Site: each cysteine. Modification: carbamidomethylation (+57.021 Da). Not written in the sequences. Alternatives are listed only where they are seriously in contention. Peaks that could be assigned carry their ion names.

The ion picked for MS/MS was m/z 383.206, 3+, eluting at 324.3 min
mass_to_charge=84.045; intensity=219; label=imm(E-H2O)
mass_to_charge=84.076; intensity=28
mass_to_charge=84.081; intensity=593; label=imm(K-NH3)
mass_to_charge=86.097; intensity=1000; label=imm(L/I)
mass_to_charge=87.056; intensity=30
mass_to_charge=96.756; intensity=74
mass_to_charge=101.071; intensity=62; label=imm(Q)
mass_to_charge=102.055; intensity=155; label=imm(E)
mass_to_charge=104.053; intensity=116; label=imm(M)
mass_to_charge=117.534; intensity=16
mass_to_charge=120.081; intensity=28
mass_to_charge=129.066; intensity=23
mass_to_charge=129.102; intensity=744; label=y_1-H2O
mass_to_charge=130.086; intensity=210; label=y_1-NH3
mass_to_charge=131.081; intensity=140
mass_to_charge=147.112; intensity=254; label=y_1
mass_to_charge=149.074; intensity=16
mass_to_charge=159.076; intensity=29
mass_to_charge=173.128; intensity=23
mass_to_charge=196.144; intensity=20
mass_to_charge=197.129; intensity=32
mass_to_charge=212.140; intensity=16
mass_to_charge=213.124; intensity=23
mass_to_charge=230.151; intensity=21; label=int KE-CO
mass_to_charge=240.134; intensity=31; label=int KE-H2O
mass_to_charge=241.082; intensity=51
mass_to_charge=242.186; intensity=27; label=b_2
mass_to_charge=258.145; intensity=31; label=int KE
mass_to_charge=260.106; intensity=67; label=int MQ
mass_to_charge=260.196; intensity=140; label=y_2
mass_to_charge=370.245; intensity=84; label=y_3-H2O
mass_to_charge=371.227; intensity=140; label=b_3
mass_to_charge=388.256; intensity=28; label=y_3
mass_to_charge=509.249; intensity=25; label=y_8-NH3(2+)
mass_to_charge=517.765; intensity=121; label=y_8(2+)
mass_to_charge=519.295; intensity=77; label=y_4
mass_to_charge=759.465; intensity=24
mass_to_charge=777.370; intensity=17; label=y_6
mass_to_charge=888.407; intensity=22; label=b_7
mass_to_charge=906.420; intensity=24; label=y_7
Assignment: IKEEEMQIK - confident, 99%
Modified residues: none; Formula: C49H86N12O17S; Calculated monoisotopic mass: 1146.5955 Da; Stretches of unproven order: none

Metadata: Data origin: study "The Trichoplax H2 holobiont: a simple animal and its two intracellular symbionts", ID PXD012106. Source organism: Trichoplax sp. H2. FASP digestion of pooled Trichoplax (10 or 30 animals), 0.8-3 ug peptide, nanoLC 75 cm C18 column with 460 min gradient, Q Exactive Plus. Enzyme: trypsin. The method of fragmentation was HCD.